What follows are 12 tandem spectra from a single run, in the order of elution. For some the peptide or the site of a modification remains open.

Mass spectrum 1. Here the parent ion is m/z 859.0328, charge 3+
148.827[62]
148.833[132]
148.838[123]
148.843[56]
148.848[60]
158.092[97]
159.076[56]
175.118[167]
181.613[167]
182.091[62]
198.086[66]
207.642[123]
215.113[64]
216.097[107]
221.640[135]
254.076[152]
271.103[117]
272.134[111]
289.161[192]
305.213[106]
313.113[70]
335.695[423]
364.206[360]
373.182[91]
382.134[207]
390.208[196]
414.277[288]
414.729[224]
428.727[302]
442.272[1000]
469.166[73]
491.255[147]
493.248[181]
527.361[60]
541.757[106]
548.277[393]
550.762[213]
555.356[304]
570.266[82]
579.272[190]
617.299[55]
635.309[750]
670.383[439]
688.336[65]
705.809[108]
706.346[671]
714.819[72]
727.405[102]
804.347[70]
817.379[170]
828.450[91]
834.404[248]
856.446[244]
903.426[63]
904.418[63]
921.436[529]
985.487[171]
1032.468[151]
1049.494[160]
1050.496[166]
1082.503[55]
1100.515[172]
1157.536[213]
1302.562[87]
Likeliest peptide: [TMTpro]-HLDGEEDGSS[Phospho]DQSQASGTTGGR (0.60); else [TMTpro]-HLDGEEDGS[Phospho]SDQSQASGTTGGR (0.40)
These differ only in where the modification sits.
Identified fragments (best match): 158.092: y1-NH3, 159.076: internal AS, 175.118: y1, 198.086: internal QS-H2O, 215.113: y2-NH3, 216.097: internal QS, 221.640: b1++, 272.134: y3-NH3, 289.161: y3, 305.213: cleaved tag, 335.695: b3++, 364.206: b4++, 373.182: y4-NH3, 390.208: y4, 414.277: a1, 428.727: b5++, 442.272: b1, 491.255: y5, 493.248: b6++, 527.361: a2, 541.757: b7-H2O++, 548.277: y6, 550.762: b7++, 555.356: b2, 570.266: b8-H2O++, 579.272: b8++, 617.299: y7-H2O, 635.309: y7, 670.383: b3, 688.336: y8-H2O, 706.346: y8, 727.405: b4, 817.379: y9-NH3, 828.450: a5, 834.404: y9, 856.446: b5, 903.426: y10-H2O, 921.436: y10, 985.487: b6, 1032.468: y11-NH3, 1049.494: y11, 1050.496: y11 isotope, 1082.503: b7-H2O, 1100.515: b7, 1157.536: b8

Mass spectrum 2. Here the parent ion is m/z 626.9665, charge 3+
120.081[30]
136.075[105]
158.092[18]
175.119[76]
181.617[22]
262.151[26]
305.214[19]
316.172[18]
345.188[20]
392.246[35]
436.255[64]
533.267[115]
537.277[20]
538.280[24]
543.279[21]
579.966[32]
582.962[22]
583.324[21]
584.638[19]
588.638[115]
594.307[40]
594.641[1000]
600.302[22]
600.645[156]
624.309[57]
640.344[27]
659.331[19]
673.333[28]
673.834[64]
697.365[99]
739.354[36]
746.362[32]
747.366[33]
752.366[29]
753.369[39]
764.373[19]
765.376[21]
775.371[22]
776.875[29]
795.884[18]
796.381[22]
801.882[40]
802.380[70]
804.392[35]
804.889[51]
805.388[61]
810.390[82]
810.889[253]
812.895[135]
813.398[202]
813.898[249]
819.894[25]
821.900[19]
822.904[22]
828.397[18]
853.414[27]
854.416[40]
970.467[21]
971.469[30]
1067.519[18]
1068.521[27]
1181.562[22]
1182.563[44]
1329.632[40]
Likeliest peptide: [TMTpro]-MFGGPGTAS[Phospho]RPSSSR (0.60); else [TMTpro]-MFGGPGT[Phospho]ASRPSSSR (0.25)
These differ only in where the modification sits.
Identified fragments (best match): 120.081: immonium F, 158.092: y1-NH3, 175.119: y1, 262.151: y2, 305.214: cleaved tag, 345.188: y6++, 436.255: b1, 533.267: y5, 583.324: b2, 594.307: prec-H3PO4+++, 640.344: b3, 673.333: y14-H3PO4++, 697.365: b4

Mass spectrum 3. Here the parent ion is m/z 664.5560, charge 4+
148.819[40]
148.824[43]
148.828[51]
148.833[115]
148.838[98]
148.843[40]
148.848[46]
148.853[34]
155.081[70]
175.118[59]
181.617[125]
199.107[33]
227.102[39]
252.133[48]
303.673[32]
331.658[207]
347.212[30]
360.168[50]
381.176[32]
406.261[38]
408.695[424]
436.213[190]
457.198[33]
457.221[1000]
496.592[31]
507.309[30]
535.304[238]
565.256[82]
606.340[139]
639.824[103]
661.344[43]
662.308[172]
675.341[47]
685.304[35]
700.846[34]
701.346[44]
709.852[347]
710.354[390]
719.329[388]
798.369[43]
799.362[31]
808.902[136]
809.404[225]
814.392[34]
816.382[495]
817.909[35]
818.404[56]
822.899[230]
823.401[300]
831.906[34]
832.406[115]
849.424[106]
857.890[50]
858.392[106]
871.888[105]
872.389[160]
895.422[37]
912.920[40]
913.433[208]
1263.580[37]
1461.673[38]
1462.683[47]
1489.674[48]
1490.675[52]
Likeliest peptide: [TMTpro]-TEAQDLC[Carbamidomethyl]RAS[Phospho]PEPPGPESSSR (0.99)
Modified residues: a TMTpro tag on the N-terminus, carbamidomethylation on C7 and phosphorylation on S10; Error: -0.7 ppm; Explained intensity: 77%; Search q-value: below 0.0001
Identified fragments: 155.081: internal PG, 175.118: y1, 199.107: internal PE-CO, 227.102: internal PE, 252.133: internal PPG, 331.658: y6++, 360.168: y7++, 381.176: internal EPPG, 406.261: b1, 408.695: y8++, 436.213: y4, 457.221: y9++, 507.309: a2, 535.304: b2, 565.256: y5, 606.340: b3, 639.824: b8++, 662.308: y6, 675.341: b9++, 709.852: b10-H3PO4++, 710.354: b10-H3PO4++ isotope, 719.329: y7, 798.369: y8-H2O, 799.362: y8-NH3, 816.382: y8, 822.899: b12-H3PO4++, 823.401: b12-H3PO4++ isotope, 832.406: b5-NH3, 849.424: b5, 871.888: b12++, 872.389: b12++ isotope, 895.422: y9-H2O, 913.433: y9

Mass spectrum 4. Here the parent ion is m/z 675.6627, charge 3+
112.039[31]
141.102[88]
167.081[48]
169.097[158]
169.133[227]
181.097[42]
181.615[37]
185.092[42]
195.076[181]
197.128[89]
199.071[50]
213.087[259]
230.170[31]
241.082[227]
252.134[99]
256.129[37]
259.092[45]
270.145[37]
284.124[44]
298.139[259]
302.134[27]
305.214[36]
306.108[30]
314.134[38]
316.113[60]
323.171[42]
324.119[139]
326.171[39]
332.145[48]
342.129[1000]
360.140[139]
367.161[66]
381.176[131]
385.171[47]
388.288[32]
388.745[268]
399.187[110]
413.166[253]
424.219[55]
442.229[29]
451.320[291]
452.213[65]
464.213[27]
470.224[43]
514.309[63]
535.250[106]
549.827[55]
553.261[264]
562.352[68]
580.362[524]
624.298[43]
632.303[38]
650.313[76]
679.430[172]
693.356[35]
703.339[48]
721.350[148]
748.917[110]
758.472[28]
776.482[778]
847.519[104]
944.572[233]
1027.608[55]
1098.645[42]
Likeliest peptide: [Acetyl]-SETAPAETAT[Phospho]PAPVEK[TMTpro] (0.99)
Modified residues: acetylation on the N-terminus, phosphorylation on T10 and a TMTpro tag on K16; Error: -0.6 ppm; Explained intensity: 72%
Identified fragments: 141.102: internal AP-CO, 169.097: internal AP, 169.133: internal PV-CO, 197.128: internal PV, 241.082: b2-H2O, 252.134: internal TAP-H2O, 259.092: b2, 270.145: internal TAP, 284.124: internal ETA-H2O, 298.139: internal PAE, 302.134: internal ETA, 305.214: cleaved tag, 326.171: internal PVE, 332.145: a3, 342.129: b3-H2O, 360.140: b3, 388.745: y4++, 399.187: internal ETAP, 413.166: b4-H2O, 451.320: y1, 470.224: internal PAETA, 514.309: y7-H3PO4++, 549.827: y8-H3PO4++, 562.352: y2-H2O, 580.362: y2, 679.430: y3, 748.917: y12-H3PO4++, 758.472: y4-H2O, 776.482: y4, 847.519: y5, 944.572: y6, 1027.608: y7-H3PO4, 1098.645: y8-H3PO4

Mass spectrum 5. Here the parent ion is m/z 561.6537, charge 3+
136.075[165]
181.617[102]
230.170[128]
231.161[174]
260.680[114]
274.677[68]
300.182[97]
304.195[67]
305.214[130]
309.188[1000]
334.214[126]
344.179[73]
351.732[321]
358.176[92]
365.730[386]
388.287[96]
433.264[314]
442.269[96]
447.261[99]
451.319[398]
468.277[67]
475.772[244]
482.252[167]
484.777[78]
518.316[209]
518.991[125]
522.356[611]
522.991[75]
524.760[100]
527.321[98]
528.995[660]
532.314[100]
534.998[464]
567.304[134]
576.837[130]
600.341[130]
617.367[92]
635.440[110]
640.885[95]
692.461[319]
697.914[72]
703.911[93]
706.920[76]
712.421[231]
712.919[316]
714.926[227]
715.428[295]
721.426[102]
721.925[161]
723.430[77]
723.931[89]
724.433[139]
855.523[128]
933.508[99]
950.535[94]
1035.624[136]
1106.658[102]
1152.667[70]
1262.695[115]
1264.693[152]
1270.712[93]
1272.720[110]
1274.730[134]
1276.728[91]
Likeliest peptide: [TMTpro]-RSS[Phospho]LYGIAK[TMTpro] (0.95)
Modified residues: a TMTpro tag on the N-terminus, phosphorylation on S3 and a TMTpro tag on K9; Error: -1.2 ppm; Explained intensity: 44%; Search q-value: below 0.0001
Identified fragments: 136.075: immonium Y, 231.161: b1++, 274.677: b2++, 305.214: cleaved tag, 309.188: b3-H3PO4++, 358.176: b3++, 365.730: b4-H3PO4++, 447.261: b5-H3PO4++, 451.319: y1, 475.772: b6-H3PO4++, 522.356: y2, 524.760: b6++, 528.995: prec-H3PO4+++, 532.314: b7-H3PO4++, 617.367: b3-H3PO4, 635.440: y3, 692.461: y4, 855.523: y5, 950.535: b6-H3PO4

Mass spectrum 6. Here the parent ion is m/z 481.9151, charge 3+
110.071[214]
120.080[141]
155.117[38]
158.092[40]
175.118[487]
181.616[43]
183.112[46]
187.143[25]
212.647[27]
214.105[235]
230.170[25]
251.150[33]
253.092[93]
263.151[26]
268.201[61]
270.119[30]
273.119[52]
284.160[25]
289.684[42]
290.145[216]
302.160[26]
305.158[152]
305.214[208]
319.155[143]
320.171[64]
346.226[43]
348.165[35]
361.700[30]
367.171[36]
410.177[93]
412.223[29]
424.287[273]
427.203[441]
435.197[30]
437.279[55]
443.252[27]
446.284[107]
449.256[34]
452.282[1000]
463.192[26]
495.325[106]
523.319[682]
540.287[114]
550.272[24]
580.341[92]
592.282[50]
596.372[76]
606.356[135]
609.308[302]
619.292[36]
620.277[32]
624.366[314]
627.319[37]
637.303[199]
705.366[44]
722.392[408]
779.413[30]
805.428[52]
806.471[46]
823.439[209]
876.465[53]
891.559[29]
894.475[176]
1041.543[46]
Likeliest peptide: [TMTpro]-FATLS[Phospho]LHDR (0.99)
Modified residues: a TMTpro tag on the N-terminus and phosphorylation on S5; Error: -0.6 ppm; Explained intensity: 79%; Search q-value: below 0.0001
Identified fragments: 110.071: immonium H, 120.080: immonium F, 158.092: y1-NH3, 175.118: y1, 214.105: y3++, 251.150: internal LH, 253.092: internal HD, 273.119: y2-NH3, 290.145: y2, 305.158: y5-H3PO4++, 305.214: cleaved tag, 361.700: y6-H3PO4++, 410.177: y3-NH3, 412.223: y7-H3PO4++, 424.287: a1, 427.203: y3, 449.256: prec-H3PO4+++, 452.282: b1, 495.325: a2, 523.319: b2, 540.287: y4, 596.372: a3, 606.356: b3-H2O, 609.308: y5-H3PO4, 624.366: b3, 722.392: y6-H3PO4, 806.471: b5-H3PO4, 823.439: y7-H3PO4, 894.475: y8-H3PO4

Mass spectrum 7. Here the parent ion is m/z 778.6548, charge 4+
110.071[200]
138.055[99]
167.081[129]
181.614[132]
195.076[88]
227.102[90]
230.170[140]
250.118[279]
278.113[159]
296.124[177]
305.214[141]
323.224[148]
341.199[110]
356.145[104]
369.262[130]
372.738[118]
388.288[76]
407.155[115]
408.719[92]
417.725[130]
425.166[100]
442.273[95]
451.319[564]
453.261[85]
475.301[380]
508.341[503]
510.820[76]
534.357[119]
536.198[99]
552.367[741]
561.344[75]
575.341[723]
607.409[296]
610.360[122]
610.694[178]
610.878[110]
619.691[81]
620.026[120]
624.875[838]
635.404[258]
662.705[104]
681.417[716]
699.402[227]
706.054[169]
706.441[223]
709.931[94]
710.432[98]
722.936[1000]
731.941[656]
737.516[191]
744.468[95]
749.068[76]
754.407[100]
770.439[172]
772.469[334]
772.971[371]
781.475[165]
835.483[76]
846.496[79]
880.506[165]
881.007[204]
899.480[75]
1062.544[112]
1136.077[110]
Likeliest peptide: [TMTpro]-K[TMTpro]PDAEVLTVES[Phospho]PEEEAM[Oxidation]TK[TMTpro] (0.95); else [TMTpro]-K[TMTpro]PDAEVLT[Phospho]VESPEEEAM[Oxidation]TK[TMTpro] (0.05)
These differ only in where the modification sits.
Modified residues: a TMTpro tag on the N-terminus, a TMTpro tag on K1, phosphorylation on S11, oxidation on M17 and a TMTpro tag on K19; Error: -0.5 ppm; Explained intensity: 64%; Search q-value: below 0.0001
Identified fragments (best match): 227.102: internal PE, 305.214: cleaved tag, 341.199: y3-H2O++, 356.145: internal PEE, 369.262: b1++, 451.319: y1, 475.301: b3++, 510.820: b4++, 534.357: y2-H2O, 552.367: y2, 575.341: b5++, 624.875: b6++, 635.404: y3-CH4SO, 681.417: b7++, 699.402: y3, 706.441: y4-CH4SO, 722.936: b8-H2O++, 731.941: b8++, 737.516: b1, 770.439: y4, 772.469: b9-H2O++, 772.971: b9-H2O++ isotope, 781.475: b9++, 835.483: y5-CH4SO, 880.506: b11-H3PO4++, 881.007: b11-H3PO4++ isotope, 899.480: y5

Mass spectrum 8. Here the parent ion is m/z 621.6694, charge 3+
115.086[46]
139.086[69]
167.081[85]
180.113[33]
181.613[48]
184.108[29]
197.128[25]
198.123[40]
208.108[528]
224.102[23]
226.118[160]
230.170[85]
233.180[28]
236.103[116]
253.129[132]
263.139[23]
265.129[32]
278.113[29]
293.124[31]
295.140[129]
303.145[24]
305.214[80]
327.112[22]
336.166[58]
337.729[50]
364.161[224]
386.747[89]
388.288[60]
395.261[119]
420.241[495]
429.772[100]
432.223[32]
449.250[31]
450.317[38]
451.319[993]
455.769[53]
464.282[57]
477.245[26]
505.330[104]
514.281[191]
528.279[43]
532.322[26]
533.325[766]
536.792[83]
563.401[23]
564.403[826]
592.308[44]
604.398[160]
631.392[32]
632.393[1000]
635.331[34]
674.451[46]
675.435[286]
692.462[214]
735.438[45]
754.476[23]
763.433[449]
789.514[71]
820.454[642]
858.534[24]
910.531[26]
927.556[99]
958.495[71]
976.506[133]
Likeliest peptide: [TMTpro]-DLVMGSS[Phospho]PQLK[TMTpro] (0.95)
Modified residues: a TMTpro tag on the N-terminus, phosphorylation on S7 and a TMTpro tag on K11; Error: -0.3 ppm; Explained intensity: 70%; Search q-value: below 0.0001
Identified fragments: 198.123: internal PQ-CO, 226.118: internal PQ, 305.214: cleaved tag, 386.747: y4-NH3++, 395.261: y4++, 420.241: b1, 429.772: y5-H3PO4++, 451.319: y1, 505.330: a2, 533.325: b2, 564.403: y2, 604.398: a3, 632.393: b3, 674.451: y3-H2O, 675.435: y3-NH3, 692.462: y3, 735.438: a4, 763.433: b4, 789.514: y4, 820.454: b5, 858.534: y5-H3PO4, 976.506: b7-H3PO4

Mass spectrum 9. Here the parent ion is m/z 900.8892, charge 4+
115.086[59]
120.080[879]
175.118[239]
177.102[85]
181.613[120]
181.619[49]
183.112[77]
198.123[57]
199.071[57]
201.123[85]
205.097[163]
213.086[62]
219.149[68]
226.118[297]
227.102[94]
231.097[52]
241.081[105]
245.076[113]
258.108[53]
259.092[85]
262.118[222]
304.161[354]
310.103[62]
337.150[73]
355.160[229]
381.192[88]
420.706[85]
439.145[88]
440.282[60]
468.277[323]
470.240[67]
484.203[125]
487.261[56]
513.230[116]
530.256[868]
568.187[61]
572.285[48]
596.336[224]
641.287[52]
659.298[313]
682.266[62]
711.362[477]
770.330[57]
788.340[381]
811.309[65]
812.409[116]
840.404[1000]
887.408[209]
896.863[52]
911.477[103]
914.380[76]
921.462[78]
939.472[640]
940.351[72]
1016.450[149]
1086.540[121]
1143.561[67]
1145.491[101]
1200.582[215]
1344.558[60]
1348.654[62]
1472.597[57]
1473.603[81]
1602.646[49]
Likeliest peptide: [TMTpro]-YQDEVFGGFVTEPQEES[Phospho]EEEVEEPEER (0.65); else [TMTpro]-YQDEVFGGFVT[Phospho]EPQEESEEEVEEPEER (0.35)
These differ only in where the modification sits.
Identified fragments (best match): 120.080: immonium F, 175.118: y1, 177.102: internal FG-CO, 183.112: internal VT-H2O, 198.123: internal PQ-CO, 201.123: internal VT, 205.097: internal FG, 213.086: internal TE-H2O, 226.118: internal PQ, 227.102: internal EP, 231.097: internal TE, 241.081: internal EE-H2O, 245.076: internal DE, 258.108: internal QE, 259.092: internal EE, 262.118: internal FGG, 304.161: y2, 337.150: internal EPQ-H2O, 355.160: internal EPQ, 440.282: a1, 468.277: b1, 484.203: internal EPQE, 513.230: y4-NH3, 530.256: y4, 596.336: b2, 641.287: y5-H2O, 659.298: y5, 711.362: b3, 770.330: y6-H2O, 788.340: y6, 812.409: a4, 840.404: b4, 887.408: y7, 911.477: a5, 921.462: b5-H2O, 939.472: b5, 1016.450: y8, 1086.540: b6, 1143.561: b7, 1145.491: y9, 1200.582: b8, 1472.597: y12-H3PO4, 1473.603: y12-H3PO4 isotope

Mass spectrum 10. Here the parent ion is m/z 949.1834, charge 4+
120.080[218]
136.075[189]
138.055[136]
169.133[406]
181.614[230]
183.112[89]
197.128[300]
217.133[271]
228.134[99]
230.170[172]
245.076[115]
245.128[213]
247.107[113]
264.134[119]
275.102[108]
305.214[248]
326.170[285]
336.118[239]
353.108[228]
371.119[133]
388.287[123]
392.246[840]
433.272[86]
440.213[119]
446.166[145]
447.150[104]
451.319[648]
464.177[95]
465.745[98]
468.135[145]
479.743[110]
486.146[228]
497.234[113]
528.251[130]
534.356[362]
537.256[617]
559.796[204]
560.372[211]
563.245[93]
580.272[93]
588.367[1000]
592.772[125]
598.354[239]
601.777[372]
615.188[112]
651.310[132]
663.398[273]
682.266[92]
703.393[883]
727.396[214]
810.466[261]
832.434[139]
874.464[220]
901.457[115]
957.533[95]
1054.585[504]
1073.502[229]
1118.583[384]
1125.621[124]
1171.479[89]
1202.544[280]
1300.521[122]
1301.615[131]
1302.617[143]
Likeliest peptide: [TMTpro]-SPVDES[Phospho]GDEVQYGDVPVENGM[Oxidation]APFFEM[Oxidation]K[TMTpro] (0.90)
Modified residues: a TMTpro tag on the N-terminus, phosphorylation on S6, oxidation on M21, oxidation on M27 and a TMTpro tag on K28; Error: -0.7 ppm; Explained intensity: 72%; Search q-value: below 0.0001
Identified fragments: 120.080: immonium F, 136.075: immonium Y, 169.133: internal PV-CO, 197.128: internal PV, 217.133: internal PF-CO, 228.134: internal VQ, 245.076: internal DE, 245.128: internal PF, 305.214: cleaved tag, 326.170: internal PVE, 336.118: internal YGD, 392.246: b1, 440.213: internal PVEN, 451.319: y1, 464.177: internal QYGD, 497.234: internal PVENG, 534.356: y2-CH4SO, 559.796: y6++, 560.372: a3, 588.367: b3, 598.354: y2, 663.398: y3-CH4SO, 703.393: b4, 727.396: y3, 810.466: y4-CH4SO, 832.434: b5, 874.464: y4, 901.457: b6-H3PO4, 957.533: y5-CH4SO, 1054.585: y6-CH4SO, 1073.502: b8-H3PO4, 1118.583: y6, 1125.621: y7-CH4SO, 1171.479: b8, 1202.544: b9-H3PO4, 1300.521: b9, 1301.615: b10-H3PO4, 1302.617: b10-H3PO4 isotope

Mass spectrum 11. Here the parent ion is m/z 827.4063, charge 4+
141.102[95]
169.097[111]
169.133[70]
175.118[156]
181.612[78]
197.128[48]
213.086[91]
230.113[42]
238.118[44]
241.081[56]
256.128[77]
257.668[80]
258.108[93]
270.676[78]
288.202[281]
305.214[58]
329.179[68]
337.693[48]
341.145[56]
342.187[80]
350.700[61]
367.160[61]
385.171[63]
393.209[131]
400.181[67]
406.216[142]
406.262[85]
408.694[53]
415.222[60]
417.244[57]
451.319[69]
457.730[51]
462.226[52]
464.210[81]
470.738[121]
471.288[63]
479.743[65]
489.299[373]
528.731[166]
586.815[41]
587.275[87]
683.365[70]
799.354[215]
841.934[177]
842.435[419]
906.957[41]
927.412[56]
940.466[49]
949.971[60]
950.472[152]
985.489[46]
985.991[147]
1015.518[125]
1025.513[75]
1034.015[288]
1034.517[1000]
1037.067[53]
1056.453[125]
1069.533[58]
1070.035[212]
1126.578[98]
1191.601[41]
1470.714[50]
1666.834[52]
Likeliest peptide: [TMTpro]-TT[Phospho]PDQELAPASEPVWERPWSVEEIR (0.98)
Modified residues: a TMTpro tag on the N-terminus and phosphorylation on T2; Error: +0.9 ppm; Explained intensity: 34%; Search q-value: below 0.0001
Identified fragments: 175.118: y1, 238.118: internal PAS-H2O, 256.128: internal PAS, 288.202: y2, 305.214: cleaved tag, 341.145: internal PDQ, 385.171: internal PASE, 406.262: b1, 417.244: y3, 489.299: b2-H3PO4, 587.275: b2, 799.354: b4, 841.934: y13++, 927.412: b5, 949.971: y15++, 985.489: y16++, 1015.518: y8, 1034.015: y17++, 1056.453: b6, 1069.533: y18++

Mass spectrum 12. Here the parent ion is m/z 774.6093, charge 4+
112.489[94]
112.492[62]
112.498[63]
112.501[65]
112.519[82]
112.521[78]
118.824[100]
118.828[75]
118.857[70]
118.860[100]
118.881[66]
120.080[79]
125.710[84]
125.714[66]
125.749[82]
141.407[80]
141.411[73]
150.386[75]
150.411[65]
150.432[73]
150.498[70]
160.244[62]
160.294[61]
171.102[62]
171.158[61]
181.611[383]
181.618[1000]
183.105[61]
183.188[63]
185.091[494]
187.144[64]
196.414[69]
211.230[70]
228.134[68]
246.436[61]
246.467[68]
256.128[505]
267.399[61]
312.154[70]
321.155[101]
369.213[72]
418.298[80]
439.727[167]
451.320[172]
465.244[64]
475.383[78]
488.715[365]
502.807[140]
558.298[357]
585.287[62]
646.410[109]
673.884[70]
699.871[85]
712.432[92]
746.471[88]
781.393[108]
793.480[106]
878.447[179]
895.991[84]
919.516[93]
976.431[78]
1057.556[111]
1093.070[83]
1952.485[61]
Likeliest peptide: [Acetyl]-AAAITDMADLEELSRLS[Phospho]PLPPGS[Phospho]PGSAAR (0.70); else [Acetyl]-AAAITDMADLEELS[Phospho]RLSPLPPGS[Phospho]PGSAAR (0.20)
These differ only in where the modification sits.
Identified fragments (best match): 185.091: b2, 228.134: a3, 256.128: b3, 369.213: b4, 439.727: y10-H3PO4++, 488.715: y10++, 558.298: y6, 585.287: b6, 781.393: y9-H3PO4, 878.447: y10-H3PO4, 976.431: y10

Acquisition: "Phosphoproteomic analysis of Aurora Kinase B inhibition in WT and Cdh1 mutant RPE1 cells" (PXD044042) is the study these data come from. The sample derives from Homo sapiens. Experimental condition: strain: RPE1; material: cells; tmt mix: wild type and Cdh1 mutant, barasertib and untreated. Digested with trypsin. Instrument used: Orbitrap Eclipse. Fragmentation used: HCD.